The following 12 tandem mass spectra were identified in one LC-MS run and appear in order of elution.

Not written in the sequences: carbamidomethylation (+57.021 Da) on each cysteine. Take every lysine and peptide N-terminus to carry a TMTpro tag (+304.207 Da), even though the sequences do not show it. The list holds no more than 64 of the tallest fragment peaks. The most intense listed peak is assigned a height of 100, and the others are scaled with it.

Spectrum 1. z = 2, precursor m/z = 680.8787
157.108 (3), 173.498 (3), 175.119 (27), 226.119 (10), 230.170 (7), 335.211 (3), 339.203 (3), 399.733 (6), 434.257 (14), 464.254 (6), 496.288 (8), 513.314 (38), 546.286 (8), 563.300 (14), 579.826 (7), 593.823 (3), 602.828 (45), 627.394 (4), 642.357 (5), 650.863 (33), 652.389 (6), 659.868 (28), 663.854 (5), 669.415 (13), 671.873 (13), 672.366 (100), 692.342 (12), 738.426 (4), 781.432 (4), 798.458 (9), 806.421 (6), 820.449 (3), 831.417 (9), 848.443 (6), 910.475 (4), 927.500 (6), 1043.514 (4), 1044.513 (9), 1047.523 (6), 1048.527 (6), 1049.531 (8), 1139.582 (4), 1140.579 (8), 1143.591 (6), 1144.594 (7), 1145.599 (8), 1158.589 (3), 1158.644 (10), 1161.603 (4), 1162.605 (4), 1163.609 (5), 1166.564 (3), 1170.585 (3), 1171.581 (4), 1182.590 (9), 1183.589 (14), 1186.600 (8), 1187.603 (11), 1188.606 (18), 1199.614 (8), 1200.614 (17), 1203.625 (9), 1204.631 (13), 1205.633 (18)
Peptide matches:
1. EEERPQIR (99%)
Chemical formula: C51[13C]7H98N16[15N]2O19
Bond coverage: 5 of 7
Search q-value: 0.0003
Protein's organism: Rattus norvegicus
Matched peaks: parent-NH3(2+) at 672.366, y4 at 513.314, y1 at 175.119, b2 at 563.300, b1 at 434.257, parent-H2O(2+) at 671.873, y5 at 669.415, b3 at 692.342, int PQ at 226.119, y6 at 798.458, b4-NH3 at 831.417, y4-NH3 at 496.288, b4 at 848.443, y5-NH3 at 652.389, y6(2+) at 399.733, y7(2+) at 464.254, y7 at 927.500, y7-NH3 at 910.475, y6-NH3 at 781.432, int PQI at 339.203, y5(2+) at 335.211, y1-H2O at 157.108, a4 at 820.449, b7(2+) at 593.823

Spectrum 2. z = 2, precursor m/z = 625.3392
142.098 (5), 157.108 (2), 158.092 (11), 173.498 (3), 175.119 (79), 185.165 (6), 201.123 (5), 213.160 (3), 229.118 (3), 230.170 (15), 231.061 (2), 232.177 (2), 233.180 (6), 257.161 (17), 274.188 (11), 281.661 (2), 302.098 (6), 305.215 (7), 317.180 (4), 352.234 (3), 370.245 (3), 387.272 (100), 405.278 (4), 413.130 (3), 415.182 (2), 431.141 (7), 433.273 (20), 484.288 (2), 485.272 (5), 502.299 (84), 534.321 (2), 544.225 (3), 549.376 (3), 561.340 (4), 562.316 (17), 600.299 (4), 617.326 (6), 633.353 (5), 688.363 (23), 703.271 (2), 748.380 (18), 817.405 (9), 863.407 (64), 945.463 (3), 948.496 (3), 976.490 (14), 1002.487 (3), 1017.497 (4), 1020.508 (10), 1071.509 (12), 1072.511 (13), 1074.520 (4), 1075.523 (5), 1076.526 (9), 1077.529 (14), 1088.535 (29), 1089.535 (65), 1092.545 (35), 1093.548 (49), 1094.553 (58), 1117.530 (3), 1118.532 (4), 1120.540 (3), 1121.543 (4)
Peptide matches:
1. QEADDIVR (99%)
Chemical formula: C46[13C]7H89N13[15N]2O19
Bond coverage: 7 of 7
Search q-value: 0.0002
Protein's organism: Rattus norvegicus
Matched peaks: y3 at 387.272, y4 at 502.299, y1 at 175.119, b5 at 863.407, y6 at 688.363, b1 at 433.273, b4 at 748.380, y2-NH3 at 257.161, b2 at 562.316, b6 at 976.490, y2 at 274.188, y1-NH3 at 158.092, y7 at 817.405, tag ion at 305.215, int EADD at 431.141, y5 at 617.326, int ADD at 302.098, int IV-CO at 185.165, b3 at 633.353, int DI-CO at 201.123, y4-NH3 at 485.272, a1 at 405.278, y5-NH3 at 600.299, int IV at 213.160, int DI at 229.118, y3-NH3 at 370.245, a6 at 948.496, a2 at 534.321, y1-H2O at 157.108, int ADDI at 415.182, y4-H2O at 484.288, int DD at 231.061

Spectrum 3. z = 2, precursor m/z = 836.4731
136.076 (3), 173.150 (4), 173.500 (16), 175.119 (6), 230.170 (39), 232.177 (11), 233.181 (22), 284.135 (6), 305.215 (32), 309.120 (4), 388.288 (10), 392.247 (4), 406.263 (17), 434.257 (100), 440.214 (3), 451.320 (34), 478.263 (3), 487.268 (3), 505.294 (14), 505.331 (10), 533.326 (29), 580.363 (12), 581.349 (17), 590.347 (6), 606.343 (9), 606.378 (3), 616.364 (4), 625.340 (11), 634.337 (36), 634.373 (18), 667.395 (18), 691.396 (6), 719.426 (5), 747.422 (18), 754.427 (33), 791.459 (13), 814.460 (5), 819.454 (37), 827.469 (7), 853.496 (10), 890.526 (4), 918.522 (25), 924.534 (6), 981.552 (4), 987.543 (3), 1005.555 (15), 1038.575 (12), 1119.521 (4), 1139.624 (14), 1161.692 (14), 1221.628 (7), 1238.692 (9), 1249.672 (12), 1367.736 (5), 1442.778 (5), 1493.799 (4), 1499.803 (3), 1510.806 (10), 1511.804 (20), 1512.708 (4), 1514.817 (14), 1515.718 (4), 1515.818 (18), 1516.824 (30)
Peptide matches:
1. EVTGGAVSSEK (99%)
Chemical formula: C59[13C]14H124N14[15N]4O25
Bond coverage: 10 of 10
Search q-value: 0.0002
Protein's organism: Rattus norvegicus
Matched peaks: b1 at 434.257, b6 at 819.454, y1 at 451.320, y4 at 754.427, tag ion at 305.215, b2 at 533.326, b7 at 918.522, b3 at 634.373, y3 at 667.395, a1 at 406.263, b8 at 1005.555, y9 at 1139.624, a6 at 791.459, y8 at 1038.575, y2 at 580.363, a2 at 505.331, y5 at 853.496, y10 at 1238.692, b10 at 1221.628, parent-H2O(2+) at 827.469, b4 at 691.396, y6 at 924.534, a7 at 890.526, b3-H2O at 616.364, y7 at 981.552, a3 at 606.378, b8-H2O at 987.543

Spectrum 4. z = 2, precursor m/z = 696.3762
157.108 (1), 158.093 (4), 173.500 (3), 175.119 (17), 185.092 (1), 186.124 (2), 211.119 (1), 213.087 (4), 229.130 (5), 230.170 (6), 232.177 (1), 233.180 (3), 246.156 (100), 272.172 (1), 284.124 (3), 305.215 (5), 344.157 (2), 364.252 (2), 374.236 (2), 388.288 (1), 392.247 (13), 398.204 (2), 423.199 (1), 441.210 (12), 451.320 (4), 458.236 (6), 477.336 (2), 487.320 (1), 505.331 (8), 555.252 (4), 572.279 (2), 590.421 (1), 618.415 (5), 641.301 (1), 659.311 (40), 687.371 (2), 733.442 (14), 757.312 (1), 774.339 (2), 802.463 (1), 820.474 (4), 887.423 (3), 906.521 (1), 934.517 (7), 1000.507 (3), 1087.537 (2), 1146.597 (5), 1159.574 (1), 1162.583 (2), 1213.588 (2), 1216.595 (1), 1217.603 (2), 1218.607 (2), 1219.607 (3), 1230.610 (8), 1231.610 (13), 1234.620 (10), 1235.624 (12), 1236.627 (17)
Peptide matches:
1. SILDSNPDAR (99%)
Chemical formula: C52[13C]7H99N15[15N]2O21
Bond coverage: 8 of 9
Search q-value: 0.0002
Protein's organism: Rattus norvegicus
Matched peaks: y2 at 246.156, y6 at 659.311, y1 at 175.119, b4 at 733.442, b1 at 392.247, y4-NH3 at 441.210, b2 at 505.331, b6 at 934.517, y4 at 458.236, tag ion at 305.215, b8 at 1146.597, y2-NH3 at 229.130, b3 at 618.415, y5-NH3 at 555.252, y1-NH3 at 158.093, int PD at 213.087, b5 at 820.474, int PDA at 284.124, y8 at 887.423, y9 at 1000.507, y7 at 774.339, a1 at 364.252, a2 at 477.336, y3-NH3 at 344.157, y5 at 572.279, parent-H2O(2+) at 687.371, b5-H2O at 802.463, b2-H2O at 487.320, y7-NH3 at 757.312, int PD-CO at 185.092, y6-H2O at 641.301, y1-H2O at 157.108, a3 at 590.421, a6 at 906.521

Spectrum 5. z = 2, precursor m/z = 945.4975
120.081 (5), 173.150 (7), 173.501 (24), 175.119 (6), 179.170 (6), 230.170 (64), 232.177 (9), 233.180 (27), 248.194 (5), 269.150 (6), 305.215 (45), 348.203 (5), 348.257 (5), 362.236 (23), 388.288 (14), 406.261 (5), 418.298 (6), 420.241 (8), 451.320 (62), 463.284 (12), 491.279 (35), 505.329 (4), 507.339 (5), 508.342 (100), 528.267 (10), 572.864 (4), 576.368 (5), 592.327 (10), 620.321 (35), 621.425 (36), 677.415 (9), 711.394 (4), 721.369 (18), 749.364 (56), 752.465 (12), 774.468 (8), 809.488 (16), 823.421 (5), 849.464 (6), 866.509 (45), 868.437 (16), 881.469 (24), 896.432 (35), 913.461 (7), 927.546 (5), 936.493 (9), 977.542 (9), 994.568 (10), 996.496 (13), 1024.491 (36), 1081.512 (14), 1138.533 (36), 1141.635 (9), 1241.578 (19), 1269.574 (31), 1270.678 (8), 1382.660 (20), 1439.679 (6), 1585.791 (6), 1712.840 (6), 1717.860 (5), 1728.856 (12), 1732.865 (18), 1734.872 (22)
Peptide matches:
1. GEEEFQGGMIGK (99%)
Chemical formula: C70[13C]14H134N16[15N]4O26S
Bond coverage: 11 of 11
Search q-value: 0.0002
Matched peaks: y2 at 508.342, y1 at 451.320, b4 at 749.364, tag ion at 305.215, y6 at 866.509, b6 at 1024.491, y3 at 621.425, b8 at 1138.533, b5 at 896.432, b2 at 491.279, b3 at 620.321, b9 at 1269.574, b1 at 362.236, b10 at 1382.660, a9 at 1241.578, a4 at 721.369, y5 at 809.488, a5 at 868.437, b7 at 1081.512, a6 at 996.496, a2 at 463.284, y4 at 752.465, y7 at 994.568, a3 at 592.327, y7-NH3 at 977.542, y8 at 1141.635, parent-H2O(2+) at 936.493, y9 at 1270.678, b11 at 1439.679, imm F at 120.081

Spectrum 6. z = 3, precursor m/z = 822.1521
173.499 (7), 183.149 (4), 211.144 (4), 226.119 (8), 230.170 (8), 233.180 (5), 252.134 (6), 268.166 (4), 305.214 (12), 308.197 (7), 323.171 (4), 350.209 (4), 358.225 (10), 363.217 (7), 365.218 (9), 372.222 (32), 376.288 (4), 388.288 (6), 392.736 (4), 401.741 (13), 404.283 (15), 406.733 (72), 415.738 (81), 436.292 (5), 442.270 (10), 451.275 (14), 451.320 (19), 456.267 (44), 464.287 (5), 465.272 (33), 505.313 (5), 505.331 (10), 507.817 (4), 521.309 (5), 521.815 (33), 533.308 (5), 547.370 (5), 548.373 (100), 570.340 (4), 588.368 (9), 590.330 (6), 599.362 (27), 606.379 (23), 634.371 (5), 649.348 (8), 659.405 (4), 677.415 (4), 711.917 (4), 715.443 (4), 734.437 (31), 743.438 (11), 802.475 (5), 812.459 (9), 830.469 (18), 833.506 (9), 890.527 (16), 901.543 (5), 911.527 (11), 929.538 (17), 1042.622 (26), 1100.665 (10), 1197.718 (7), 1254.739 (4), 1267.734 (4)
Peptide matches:
1. VTTHSVLPAGPPLGVGEPK (99%)
Chemical formula: C100[13C]14H188N24[15N]4O31
Bond coverage: 17 of 18
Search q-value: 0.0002
Protein's organism: Rattus norvegicus
Matched peaks: y2 at 548.373, b5(2+) at 415.738, b5-H2O(2+) at 406.733, b6-H2O(2+) at 456.267, b7(2+) at 521.815, b6(2+) at 465.272, b4(2+) at 372.222, y4 at 734.437, y9(2+) at 599.362, b7 at 1042.622, b3 at 606.379, y1 at 451.320, b5 at 830.469, b6 at 929.538, y6 at 890.527, b1 at 404.283, tag ion at 305.214, b4 at 743.438, b6-H2O at 911.527, b2 at 505.331, y8 at 1100.665, int GPPL at 365.218, b5-H2O at 812.459, y5 at 833.506, b3-H2O at 588.368, int PAG at 226.119, b4-H2O(2+) at 363.217, y9 at 1197.718, int PPL at 308.197, int GPP at 252.134, int PAGPPL at 533.308, a6 at 901.543, int PPLGV at 464.287, int PPLGVG at 521.309, a5 at 802.475, b10(2+) at 634.371, int LP-CO at 183.149, int PAGP at 323.171, b8(2+) at 570.340, a4 at 715.443, y10 at 1254.739, a1 at 376.288, int PLG at 268.166, y3-H2O at 659.405, y12(2+) at 711.917, b10 at 1267.734, y3 at 677.415, int LP at 211.144

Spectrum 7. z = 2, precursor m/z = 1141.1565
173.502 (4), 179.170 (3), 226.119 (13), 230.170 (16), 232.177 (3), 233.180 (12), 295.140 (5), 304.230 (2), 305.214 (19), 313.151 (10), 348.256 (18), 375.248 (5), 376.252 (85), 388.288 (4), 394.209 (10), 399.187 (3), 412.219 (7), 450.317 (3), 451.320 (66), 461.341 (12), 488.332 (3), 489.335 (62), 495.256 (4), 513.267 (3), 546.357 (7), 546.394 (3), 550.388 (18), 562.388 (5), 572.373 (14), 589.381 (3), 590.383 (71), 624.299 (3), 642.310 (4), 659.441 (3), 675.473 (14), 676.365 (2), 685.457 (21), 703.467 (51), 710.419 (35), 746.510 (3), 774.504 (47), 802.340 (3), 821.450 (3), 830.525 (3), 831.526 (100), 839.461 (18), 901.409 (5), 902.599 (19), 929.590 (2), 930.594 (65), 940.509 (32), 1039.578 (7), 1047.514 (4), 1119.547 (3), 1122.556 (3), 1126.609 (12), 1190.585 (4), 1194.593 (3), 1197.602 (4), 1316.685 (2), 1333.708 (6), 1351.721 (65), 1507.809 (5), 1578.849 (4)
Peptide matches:
1. AITIAGVPQSVTECVK (99%)
Chemical formula: C88[13C]14H175N21[15N]4O30S
Bond coverage: 14 of 15
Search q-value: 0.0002
Protein's organism: Rattus norvegicus
Matched peaks: b6 at 831.526, b1 at 376.252, b3 at 590.383, y1 at 451.320, b7 at 930.594, y9 at 1351.721, b2 at 489.335, b4 at 703.467, b5 at 774.504, y3 at 710.419, y5 at 940.509, b4-H2O at 685.457, tag ion at 305.214, a7 at 902.599, y4 at 839.461, a1 at 348.256, y2 at 550.388, a4 at 675.473, b3-H2O at 572.373, int PQ at 226.119, y7 at 1126.609, a2 at 461.341, int PQS at 313.151, y6 at 1039.578, int VPQS at 412.219, y9-H2O at 1333.708, a3 at 562.388, y11 at 1507.809, int PQS-H2O at 295.140, y12 at 1578.849, int PQSVTE at 642.310, y4-H2O at 821.450, a5 at 746.510, int PQSVT at 513.267, y9(2+) at 676.365

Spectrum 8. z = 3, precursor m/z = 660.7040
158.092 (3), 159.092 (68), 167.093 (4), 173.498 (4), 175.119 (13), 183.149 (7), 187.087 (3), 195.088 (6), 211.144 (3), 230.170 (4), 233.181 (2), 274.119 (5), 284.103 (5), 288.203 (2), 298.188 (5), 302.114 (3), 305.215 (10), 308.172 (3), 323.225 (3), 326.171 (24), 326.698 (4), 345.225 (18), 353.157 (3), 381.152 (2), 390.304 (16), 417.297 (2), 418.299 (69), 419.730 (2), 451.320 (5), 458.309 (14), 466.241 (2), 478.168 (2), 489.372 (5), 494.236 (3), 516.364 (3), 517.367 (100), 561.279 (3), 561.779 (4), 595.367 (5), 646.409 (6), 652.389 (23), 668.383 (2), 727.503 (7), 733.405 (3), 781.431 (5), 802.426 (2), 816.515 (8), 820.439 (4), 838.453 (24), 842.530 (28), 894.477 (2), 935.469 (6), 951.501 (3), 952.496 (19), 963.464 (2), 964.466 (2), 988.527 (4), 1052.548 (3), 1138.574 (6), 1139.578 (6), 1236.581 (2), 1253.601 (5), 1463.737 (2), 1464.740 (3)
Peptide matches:
1. IVPLDWNGEGHIGLR (99%)
Chemical formula: C84[13C]7H143N23[15N]2O24
Bond coverage: 13 of 14
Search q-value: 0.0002
Protein's organism: Rattus norvegicus
Matched peaks: b2 at 517.367, b1 at 418.299, imm W at 159.092, b5 at 842.530, int PLD at 326.171, y8 at 838.453, y6 at 652.389, y9 at 952.496, y3 at 345.225, a1 at 390.304, y4 at 458.309, y1 at 175.119, tag ion at 305.215, int PL-CO at 183.149, b4 at 727.503, y9-NH3 at 935.469, y10 iso1 at 1139.578, y10 at 1138.574, int GH at 195.088, y5 at 595.367, y11 at 1253.601, a2 at 489.372, y7 at 781.431, y5(2+) at 298.188, int DW-CO at 274.119, y10-NH3(2+) iso1 at 561.779, int GH-CO at 167.093, y8-H2O at 820.439, y6(2+) at 326.698, int PL at 211.144, y13 iso1 at 1464.740, int DW at 302.114, y10-NH3(2+) at 561.279, int GHI at 308.172, y1-NH3 at 158.092, int GEGH at 381.152, y13 at 1463.737, y8(2+) at 419.730, y11-NH3 at 1236.581, y2 at 288.203

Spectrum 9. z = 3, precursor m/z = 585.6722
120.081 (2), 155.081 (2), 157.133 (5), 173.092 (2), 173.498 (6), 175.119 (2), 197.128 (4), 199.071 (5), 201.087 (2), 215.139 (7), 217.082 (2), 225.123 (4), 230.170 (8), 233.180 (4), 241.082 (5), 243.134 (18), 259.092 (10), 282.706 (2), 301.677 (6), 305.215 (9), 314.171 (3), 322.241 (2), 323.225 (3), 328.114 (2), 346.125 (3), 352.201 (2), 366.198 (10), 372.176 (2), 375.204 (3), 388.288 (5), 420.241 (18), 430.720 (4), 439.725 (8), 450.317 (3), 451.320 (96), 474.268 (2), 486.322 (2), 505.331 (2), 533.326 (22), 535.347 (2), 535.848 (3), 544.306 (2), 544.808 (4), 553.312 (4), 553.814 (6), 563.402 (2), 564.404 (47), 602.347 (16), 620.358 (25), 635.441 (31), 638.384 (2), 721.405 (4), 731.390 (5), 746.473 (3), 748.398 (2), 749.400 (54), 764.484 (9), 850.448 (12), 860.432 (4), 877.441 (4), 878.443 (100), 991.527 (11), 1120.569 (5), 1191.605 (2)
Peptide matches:
1. DLSEELEALK (99%)
Chemical formula: C65[13C]14H133N13[15N]4O26
Bond coverage: 9 of 9
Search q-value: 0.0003
Protein's organism: Rattus norvegicus
Matched peaks: b5 at 878.443, y1 at 451.320, b4 at 749.400, y2 at 564.404, y3 at 635.441, b3 at 620.358, b2 at 533.326, b1 at 420.241, int EL at 243.134, b3-H2O at 602.347, a5 at 850.448, b6 at 991.527, int EE at 259.092, tag ion at 305.215, y4 at 764.484, int EL-CO at 215.139, int EE-H2O at 241.082, b7 at 1120.569, int SE-H2O at 199.071, b4-H2O at 731.390, b5-H2O at 860.432, a4 at 721.405, int EL-H2O at 225.123, int SEE at 346.125, y4-H2O at 746.473, int LEA at 314.171, a2 at 505.331, int SE at 217.082, y2(2+) at 282.706, int EA at 201.087, b8 at 1191.605, int EEL at 372.176, int EA-CO at 173.092, int SEE-H2O at 328.114

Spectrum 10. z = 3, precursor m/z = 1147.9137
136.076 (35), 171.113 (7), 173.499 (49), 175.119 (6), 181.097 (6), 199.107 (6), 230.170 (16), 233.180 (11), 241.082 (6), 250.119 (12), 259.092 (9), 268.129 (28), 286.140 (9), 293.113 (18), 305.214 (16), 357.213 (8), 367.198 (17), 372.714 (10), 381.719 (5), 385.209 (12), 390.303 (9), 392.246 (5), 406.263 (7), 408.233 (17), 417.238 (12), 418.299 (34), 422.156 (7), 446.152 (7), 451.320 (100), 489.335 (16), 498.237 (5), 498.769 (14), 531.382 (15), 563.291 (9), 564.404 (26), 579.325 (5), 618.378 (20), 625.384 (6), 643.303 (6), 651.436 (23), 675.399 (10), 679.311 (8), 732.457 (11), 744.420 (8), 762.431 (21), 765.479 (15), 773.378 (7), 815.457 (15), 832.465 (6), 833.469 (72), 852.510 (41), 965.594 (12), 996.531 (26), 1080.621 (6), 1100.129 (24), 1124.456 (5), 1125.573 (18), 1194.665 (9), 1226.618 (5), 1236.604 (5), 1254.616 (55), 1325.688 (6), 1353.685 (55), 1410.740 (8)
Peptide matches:
1. LAEGSAYEEVPTSVMYSENDISNSIK (99%)
Chemical formula: C137[13C]14H239N31[15N]4O53S
Bond coverage: 19 of 25
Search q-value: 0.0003
Protein's organism: Rattus norvegicus
Matched peaks: y1 at 451.320, b6 at 833.469, b9 at 1254.616, b10 at 1353.685, y5 at 852.510, imm Y at 136.076, b1 at 418.299, int PTS-H2O at 268.129, b7 at 996.531, y2 at 564.404, y3 at 651.436, b5 at 762.431, b3 at 618.378, b8 at 1125.573, int YE at 293.113, tag ion at 305.214, b2 at 489.335, b6-H2O at 815.457, y4 at 765.479, y6 at 965.594, int VPTS at 385.209, b4 at 675.399, a1 at 390.303, y8 at 1194.665, int PTS at 286.140, int EE at 259.092, b5-H2O at 744.420, int PTSVMY at 679.311, y10 at 1410.740, int PT-CO at 171.113, int YEE at 422.156, int SEND at 446.152, int PT-H2O at 181.097, int PT at 199.107, int EE-H2O at 241.082, y7 at 1080.621, a10 at 1325.688, b9-H2O at 1236.604, a9 at 1226.618

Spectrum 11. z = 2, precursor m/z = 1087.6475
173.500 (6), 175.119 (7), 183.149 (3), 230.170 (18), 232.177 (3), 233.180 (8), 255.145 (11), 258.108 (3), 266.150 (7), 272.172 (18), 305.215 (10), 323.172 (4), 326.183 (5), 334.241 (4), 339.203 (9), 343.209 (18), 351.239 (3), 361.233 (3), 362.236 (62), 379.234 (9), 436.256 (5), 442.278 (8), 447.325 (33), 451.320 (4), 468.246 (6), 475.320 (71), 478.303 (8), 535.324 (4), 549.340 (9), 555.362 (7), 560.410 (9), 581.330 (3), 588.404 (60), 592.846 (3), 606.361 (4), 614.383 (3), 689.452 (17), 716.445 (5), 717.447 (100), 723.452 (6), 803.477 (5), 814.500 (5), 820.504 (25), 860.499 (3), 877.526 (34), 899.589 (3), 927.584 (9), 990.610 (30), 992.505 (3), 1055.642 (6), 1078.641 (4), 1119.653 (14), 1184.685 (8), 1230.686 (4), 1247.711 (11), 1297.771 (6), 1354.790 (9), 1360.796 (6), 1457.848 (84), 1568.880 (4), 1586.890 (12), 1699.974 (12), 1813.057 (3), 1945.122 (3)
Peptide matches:
1. GILEPLQELGPPALVAPR (99%)
Chemical formula: C94[13C]7H169N23[15N]2O27
Bond coverage: 16 of 17
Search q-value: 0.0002
Protein's organism: Rattus norvegicus
Matched peaks: b4 at 717.447, y14 at 1457.848, b2 at 475.320, b1 at 362.236, b3 at 588.404, y9 at 877.526, a2 at 447.325, y10 at 990.610, y8 at 820.504, y2 at 272.172, y3 at 343.209, a4 at 689.452, y11 at 1119.653, y15 at 1586.890, y16 at 1699.974, y12 at 1247.711, y2-NH3 at 255.145, tag ion at 305.215, b6 at 927.584, b10 at 1354.790, a3 at 560.410, int PPAL at 379.234, int PPALVA at 549.340, int PLQ at 339.203, b8 at 1184.685, int PPALV at 478.303, y4 at 442.278, y5 at 555.362, int PPA at 266.150, y1 at 175.119, y7 at 723.452, y13 at 1360.796, int EPLQ at 468.246, b9 at 1297.771, b7 at 1055.642, y3-NH3 at 326.183, b5 at 814.500, y8-NH3 at 803.477, a1 at 334.241, y12-NH3 at 1230.686, int GPPA at 323.172, y15-H2O at 1568.880, parent-H2O(2+) at 1078.641, a6 at 899.589, int QE at 258.108, y9-NH3 at 860.499, int PLQEL at 581.330, y17 at 1813.057

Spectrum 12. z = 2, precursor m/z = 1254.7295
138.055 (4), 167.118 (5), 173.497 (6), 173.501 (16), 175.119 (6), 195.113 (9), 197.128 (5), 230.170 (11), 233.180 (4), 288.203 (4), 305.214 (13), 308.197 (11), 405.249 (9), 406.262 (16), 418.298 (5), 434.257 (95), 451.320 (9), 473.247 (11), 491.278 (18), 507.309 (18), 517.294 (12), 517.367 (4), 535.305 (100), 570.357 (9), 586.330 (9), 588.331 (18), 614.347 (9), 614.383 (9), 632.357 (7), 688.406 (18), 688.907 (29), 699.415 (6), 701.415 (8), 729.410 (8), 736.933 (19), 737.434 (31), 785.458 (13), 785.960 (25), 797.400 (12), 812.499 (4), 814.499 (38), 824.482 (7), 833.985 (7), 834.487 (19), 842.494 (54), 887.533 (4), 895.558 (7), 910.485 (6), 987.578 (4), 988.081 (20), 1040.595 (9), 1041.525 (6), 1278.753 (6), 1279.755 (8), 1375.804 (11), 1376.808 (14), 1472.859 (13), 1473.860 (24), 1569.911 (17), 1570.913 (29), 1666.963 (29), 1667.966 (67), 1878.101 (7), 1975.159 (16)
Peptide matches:
1. ETPPLPPPPPAANLLLLGPSGR (99%)
Chemical formula: C110[13C]7H191N27[15N]2O31
Bond coverage: 14 of 21
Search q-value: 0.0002
Protein's organism: Rattus norvegicus
Matched peaks: b2 at 535.305, b1 at 434.257, b5 at 842.494, a5 at 814.499, y15(2+) iso1 at 737.434, y17 at 1666.963, y14(2+) iso1 at 688.907, y16 iso1 at 1570.913, y15(2+) at 736.933, y14(2+) at 688.406, a2 at 507.309, y16 at 1569.911, a1 at 406.262, y14 iso1 at 1376.808, tag ion at 305.214, y16(2+) at 785.458, y15 at 1472.859, b2-H2O at 517.294, y5 at 473.247, y14 at 1375.804, int PPL at 308.197, y6 at 586.330, b3-H2O at 614.347, int PP at 195.113, int PPLP at 405.249, b4 at 729.410, a4 at 701.415, y13 iso1 at 1279.755, b3 at 632.357, y17(2+) at 833.985, b5-H2O at 824.482, y13 at 1278.753, y1 at 175.119, y7 at 699.415, int PP-CO at 167.118, y8 at 812.499, y20(2+) at 987.578

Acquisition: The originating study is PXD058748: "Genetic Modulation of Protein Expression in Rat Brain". The sample is from Rattus norvegicus. Sample conditions: material: whole brain. Protein digestion was performed with trypsin. Instrument used: Orbitrap Fusion. Fragmentation used: HCD.